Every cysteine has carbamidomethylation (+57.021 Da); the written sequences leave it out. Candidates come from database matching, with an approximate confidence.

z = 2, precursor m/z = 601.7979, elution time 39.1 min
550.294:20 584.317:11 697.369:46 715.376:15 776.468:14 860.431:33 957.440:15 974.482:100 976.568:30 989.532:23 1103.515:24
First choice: VENYFFDIR, secure
Elemental formula: C57H79N13O16 | Error: +3.7 ppm | Order not fixed by the main ion series: F6-R9
Assigned peaks: y4 = 550.29 | y5 = 697.37 | y6 = 860.43 | y7 = 974.48 | y8 = 1103.52 | y7-NH3 = 957.44

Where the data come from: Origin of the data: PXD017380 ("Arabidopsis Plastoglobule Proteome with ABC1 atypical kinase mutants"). The biological source of the sample is Arabidopsis thaliana. Digestion was done with trypsin. Acquisition instrument: Q Exactive.